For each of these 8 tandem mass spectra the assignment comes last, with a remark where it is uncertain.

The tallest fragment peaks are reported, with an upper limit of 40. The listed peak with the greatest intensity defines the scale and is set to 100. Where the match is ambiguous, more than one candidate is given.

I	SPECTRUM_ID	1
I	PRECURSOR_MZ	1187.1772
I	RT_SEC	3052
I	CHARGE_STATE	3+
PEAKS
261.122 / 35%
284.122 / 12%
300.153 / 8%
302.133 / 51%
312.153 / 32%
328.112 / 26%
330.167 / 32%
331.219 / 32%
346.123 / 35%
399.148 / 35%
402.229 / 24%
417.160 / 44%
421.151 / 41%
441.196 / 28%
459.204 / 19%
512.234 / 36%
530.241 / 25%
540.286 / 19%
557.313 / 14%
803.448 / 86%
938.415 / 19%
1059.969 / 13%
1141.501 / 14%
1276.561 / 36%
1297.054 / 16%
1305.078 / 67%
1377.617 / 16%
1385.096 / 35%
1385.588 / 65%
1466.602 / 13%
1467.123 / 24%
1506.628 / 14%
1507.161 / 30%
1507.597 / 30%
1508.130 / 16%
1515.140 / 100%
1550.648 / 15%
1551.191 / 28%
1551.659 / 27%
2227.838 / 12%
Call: LDTEAPYC(cam)GPSSYNQGQESGAGC(cam)GPGDVFPERR at M+1, 90%
From protein: Keratinocyte proline-rich protein (KPRP, Q5T749)
Residues: 523-555
Peaks accounted for: [(261.12, "internal PY"), (284.12, "internal TEA-H2O"), (302.13, "internal TEA"), (312.15, "b3-H2O+"), (328.11, "internal DTE-H2O"), (330.17, "b3+"), (331.22, "y2+"), (346.12, "internal DTE"), (402.23, "y6++"), (417.16, "internal DTEA"), (421.15, "internal PYC(cam)"), (441.20, "b4-H2O+"), (459.20, "b4+"), (512.23, "b5-H2O+"), (530.24, "b5+"), (540.29, "y4-NH3+"), (557.31, "y4+"), (803.45, "y6+"), (938.42, "y18++"), (1276.56, "y24++"), (1305.08, "y25++"), (1385.10, "y26++"), (1385.59, "y26++ M+1"), (1466.60, "y27++"), (1506.63, "y28-NH3++"), (1515.14, "y28++"), (1550.65, "y29++")]

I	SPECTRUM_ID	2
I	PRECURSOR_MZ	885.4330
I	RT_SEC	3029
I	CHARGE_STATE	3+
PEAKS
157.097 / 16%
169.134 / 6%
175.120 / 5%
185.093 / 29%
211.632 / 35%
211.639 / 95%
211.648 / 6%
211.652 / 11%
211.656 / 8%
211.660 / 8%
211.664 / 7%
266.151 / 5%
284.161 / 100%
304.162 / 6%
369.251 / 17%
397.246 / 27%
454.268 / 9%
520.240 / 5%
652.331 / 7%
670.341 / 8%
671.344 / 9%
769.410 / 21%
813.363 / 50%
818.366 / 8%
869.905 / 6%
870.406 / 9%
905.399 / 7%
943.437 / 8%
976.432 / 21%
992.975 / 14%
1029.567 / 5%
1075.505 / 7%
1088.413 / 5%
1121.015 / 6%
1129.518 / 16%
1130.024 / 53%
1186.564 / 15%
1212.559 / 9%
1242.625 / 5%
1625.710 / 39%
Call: SPVIGSEVFLPN(deam)SNHVASGAGEAEER, 50%; SPVIGSEVFLPNSN(deam)HVASGAGEAEER, 45%
The peaks do not settle the modification site.
From protein: Protein PML (PML, P29590)
Residues: 530-555
Peaks accounted for (first sequence): [(157.10, "a2+"), (175.12, "y1+"), (185.09, "b2+"), (266.15, "b3-H2O+"), (284.16, "b3+"), (304.16, "y2+"), (369.25, "a4+"), (397.25, "b4+"), (454.27, "b5+"), (652.33, "b7-H2O+"), (670.34, "b7+"), (769.41, "b8+"), (813.36, "y16++"), (818.37, "y8+"), (869.91, "y17++"), (870.41, "y17++ M+1"), (905.40, "y9+"), (943.44, "y18++"), (976.43, "y10+"), (992.98, "y19++"), (1029.57, "b10+"), (1075.51, "y11+"), (1121.02, "y22-NH3++"), (1129.52, "y22++"), (1212.56, "y12+"), (1625.71, "y16+")]

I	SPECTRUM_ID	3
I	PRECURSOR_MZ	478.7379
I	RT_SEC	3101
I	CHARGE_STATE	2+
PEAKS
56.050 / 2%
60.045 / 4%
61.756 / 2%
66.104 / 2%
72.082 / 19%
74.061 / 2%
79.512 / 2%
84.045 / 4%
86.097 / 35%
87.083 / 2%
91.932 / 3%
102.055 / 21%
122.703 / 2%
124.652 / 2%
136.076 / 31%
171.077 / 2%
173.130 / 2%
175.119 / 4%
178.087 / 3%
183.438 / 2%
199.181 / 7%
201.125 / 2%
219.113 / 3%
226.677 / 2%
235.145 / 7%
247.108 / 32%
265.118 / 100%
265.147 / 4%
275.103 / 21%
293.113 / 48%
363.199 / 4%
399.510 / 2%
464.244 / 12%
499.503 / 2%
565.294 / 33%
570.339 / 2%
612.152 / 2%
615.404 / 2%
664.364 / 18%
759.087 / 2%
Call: (ac)-SYVTTSTR, 99%
Precursor mass error: +0.2 ppm
From protein: Vimentin (VIM, P08670)
Residues: 29-36
Peaks accounted for: [(60.05, "imm(S)"), (72.08, "imm(V)"), (74.06, "imm(T)"), (102.06, "a1+"), (136.08, "imm(Y)"), (173.13, "internal VT-CO"), (175.12, "y1+"), (201.13, "internal VT"), (265.12, "a2+"), (275.10, "b2-H2O+"), (293.11, "b2+"), (363.20, "y3+"), (464.24, "y4+"), (565.29, "y5+"), (664.36, "y6+")]

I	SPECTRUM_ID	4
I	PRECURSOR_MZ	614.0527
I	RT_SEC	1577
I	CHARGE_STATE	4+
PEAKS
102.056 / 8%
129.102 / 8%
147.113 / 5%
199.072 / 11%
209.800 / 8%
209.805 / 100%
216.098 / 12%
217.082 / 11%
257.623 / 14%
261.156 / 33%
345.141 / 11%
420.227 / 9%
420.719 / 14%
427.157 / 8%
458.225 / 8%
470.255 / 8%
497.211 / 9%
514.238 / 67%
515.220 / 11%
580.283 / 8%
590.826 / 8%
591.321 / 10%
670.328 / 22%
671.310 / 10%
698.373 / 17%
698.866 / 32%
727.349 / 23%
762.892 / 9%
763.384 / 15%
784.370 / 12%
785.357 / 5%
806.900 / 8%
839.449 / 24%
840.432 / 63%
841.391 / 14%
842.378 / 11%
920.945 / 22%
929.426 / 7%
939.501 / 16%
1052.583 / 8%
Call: QRNDVGGGGSESQELVPRPGGN(deam)NK, 95%; QRNDVGGGGSESQELVPRPGGNN(deam)K, 5%
The peaks do not settle the modification site.
Precursor mass error: +5.1 ppm
From protein: Smad nuclear-interacting protein 1 (SNIP1, Q8TAD8)
Residues: 191-214
Peaks accounted for (first sequence): [(102.06, "imm(E)"), (129.10, "y1-H2O+"), (147.11, "y1+"), (199.07, "internal SE-H2O"), (216.10, "internal SQ"), (217.08, "internal SE"), (257.62, "b4++"), (261.16, "y2+"), (345.14, "internal ESQ"), (420.72, "y8++"), (458.23, "internal SQEL"), (470.26, "y9++"), (497.21, "b4-NH3+"), (514.24, "b4+"), (580.28, "internal PRPGGN(deam)"), (591.32, "y11++"), (670.33, "b6+"), (698.87, "y13++"), (727.35, "b7+"), (763.38, "y14++"), (784.37, "b8+"), (806.90, "y15++"), (840.43, "y8+"), (841.39, "b9+"), (920.95, "y19++"), (939.50, "y9+"), (1052.58, "y10+")]

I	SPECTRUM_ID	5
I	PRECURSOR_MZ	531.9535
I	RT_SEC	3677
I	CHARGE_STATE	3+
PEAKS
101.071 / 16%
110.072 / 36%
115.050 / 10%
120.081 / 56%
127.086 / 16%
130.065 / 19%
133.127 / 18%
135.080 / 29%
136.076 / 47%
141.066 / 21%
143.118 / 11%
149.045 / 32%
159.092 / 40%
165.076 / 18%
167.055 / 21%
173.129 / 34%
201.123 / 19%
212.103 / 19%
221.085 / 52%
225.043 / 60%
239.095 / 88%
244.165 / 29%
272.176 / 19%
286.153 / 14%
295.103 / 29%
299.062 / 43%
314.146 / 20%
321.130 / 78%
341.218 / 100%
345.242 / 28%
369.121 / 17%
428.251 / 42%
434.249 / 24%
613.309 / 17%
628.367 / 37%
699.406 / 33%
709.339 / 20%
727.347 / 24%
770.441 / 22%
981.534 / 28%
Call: GGAGAWLGGPAASLSPPK, 99%
Precursor mass error: +4.7 ppm
From protein: snRNA-activating protein complex subunit 4 (SNAPC4, Q5SXM2)
Residues: 585-602
Peaks accounted for: [(115.05, "b2+"), (159.09, "imm(W)"), (212.10, "internal GGP"), (244.17, "y2+"), (286.15, "a5+"), (314.15, "b5+"), (341.22, "y3+"), (428.25, "y4+"), (434.25, "y9++"), (613.31, "b7+"), (628.37, "y6+"), (699.41, "y7+"), (709.34, "b9-H2O+"), (727.35, "b9+"), (770.44, "y8+"), (981.53, "y11+")]

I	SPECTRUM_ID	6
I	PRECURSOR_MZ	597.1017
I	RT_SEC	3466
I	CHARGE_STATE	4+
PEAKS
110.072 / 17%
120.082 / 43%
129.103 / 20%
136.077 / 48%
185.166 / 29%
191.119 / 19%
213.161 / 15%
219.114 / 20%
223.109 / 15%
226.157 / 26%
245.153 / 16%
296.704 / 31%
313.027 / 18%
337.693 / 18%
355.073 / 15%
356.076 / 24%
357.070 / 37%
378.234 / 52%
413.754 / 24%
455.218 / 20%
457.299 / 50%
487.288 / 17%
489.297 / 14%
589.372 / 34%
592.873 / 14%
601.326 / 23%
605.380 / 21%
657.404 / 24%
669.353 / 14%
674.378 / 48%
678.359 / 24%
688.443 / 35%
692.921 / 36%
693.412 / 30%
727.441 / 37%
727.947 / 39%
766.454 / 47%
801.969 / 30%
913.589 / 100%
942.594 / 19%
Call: HGAKLLYAFAEATVPKVTVITR, 90%
Precursor mass error: +8.2 ppm
From protein: Propionyl-CoA carboxylase beta chain, mitochondrial (PCCB, P05166)
Residues: 411-432
Peaks accounted for: [(110.07, "imm(H)"), (120.08, "imm(F)"), (136.08, "imm(Y)"), (185.17, "internal VI-CO"), (191.12, "internal AF-CO"), (213.16, "internal VI"), (219.11, "internal AF"), (226.16, "internal PK"), (245.15, "b5-H2O++"), (457.30, "y8++"), (489.30, "b5-H2O+"), (589.37, "y5+"), (592.87, "y11++"), (601.33, "b11++"), (657.40, "y12++"), (678.36, "b13-H2O++"), (688.44, "y6+"), (692.92, "y13++"), (766.45, "y14++"), (801.97, "y15++"), (913.59, "y8+")]

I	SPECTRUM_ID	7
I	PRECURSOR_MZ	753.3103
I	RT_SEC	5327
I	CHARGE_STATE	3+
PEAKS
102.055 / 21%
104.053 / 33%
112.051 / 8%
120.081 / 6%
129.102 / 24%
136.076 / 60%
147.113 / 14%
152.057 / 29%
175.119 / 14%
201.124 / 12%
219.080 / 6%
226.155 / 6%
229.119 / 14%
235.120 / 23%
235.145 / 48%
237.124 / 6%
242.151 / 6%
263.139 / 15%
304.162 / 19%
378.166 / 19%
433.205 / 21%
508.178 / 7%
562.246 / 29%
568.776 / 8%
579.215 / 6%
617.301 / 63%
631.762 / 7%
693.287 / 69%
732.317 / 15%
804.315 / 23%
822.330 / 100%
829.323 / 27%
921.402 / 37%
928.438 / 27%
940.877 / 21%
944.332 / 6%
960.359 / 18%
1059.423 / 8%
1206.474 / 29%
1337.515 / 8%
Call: VYDPKN(deam)EEDDMVEMEEER, 99%
Precursor mass error: +2.3 ppm
From protein: Nucleobindin-2 (NUCB2, P80303)
Residues: 277-294
Peaks accounted for: [(102.06, "imm(E)"), (104.05, "imm(M)"), (136.08, "imm(Y)"), (175.12, "y1+"), (201.12, "internal VE-CO"), (226.16, "internal PK"), (229.12, "internal VE"), (235.15, "a2+"), (263.14, "b2+"), (304.16, "y2+"), (378.17, "b3+"), (433.21, "y3+"), (562.25, "y4+"), (693.29, "y5+"), (804.32, "y6-H2O+"), (822.33, "y6+"), (921.40, "y7+"), (940.88, "y15++"), (1206.47, "b10+"), (1337.52, "b11+")]

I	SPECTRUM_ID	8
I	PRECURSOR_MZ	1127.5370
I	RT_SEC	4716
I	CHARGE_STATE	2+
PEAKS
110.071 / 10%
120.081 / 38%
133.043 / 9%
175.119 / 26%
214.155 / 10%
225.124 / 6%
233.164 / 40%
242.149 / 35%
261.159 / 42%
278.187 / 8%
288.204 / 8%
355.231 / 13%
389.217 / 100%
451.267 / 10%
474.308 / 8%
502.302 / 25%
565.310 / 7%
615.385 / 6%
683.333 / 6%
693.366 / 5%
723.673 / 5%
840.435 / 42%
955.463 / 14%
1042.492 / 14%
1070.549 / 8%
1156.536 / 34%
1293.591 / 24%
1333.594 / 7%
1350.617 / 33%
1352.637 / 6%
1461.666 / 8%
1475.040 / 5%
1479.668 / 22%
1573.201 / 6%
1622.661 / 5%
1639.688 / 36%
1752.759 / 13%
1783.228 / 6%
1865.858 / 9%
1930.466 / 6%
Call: FLQLLC(cam)EGHNSDFQNYLR, 99%
Precursor mass error: -1.9 ppm
From protein: Ryanodine receptor 2 (RYR2, Q92736)
Residues: 3842-3859
Peaks accounted for: [(110.07, "imm(H)"), (120.08, "imm(F)"), (133.04, "imm(C(cam))"), (175.12, "y1+"), (214.16, "internal LQ-CO"), (233.16, "a2+"), (242.15, "internal LQ"), (261.16, "b2+"), (288.20, "y2+"), (355.23, "internal LQL"), (389.22, "b3+"), (451.27, "y3+"), (474.31, "a4+"), (502.30, "b4+"), (565.31, "y4+"), (615.39, "b5+"), (693.37, "y5+"), (840.44, "y6+"), (955.46, "y7+"), (1042.49, "y8+"), (1156.54, "y9+"), (1293.59, "y10+"), (1333.59, "y11-NH3+"), (1350.62, "y11+"), (1479.67, "y12+"), (1622.66, "y13-NH3+"), (1639.69, "y13+"), (1752.76, "y14+"), (1865.86, "y15+")]

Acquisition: Taxon: Homo sapiens. The protease here was trypsin. Fragmentation mode: HCD.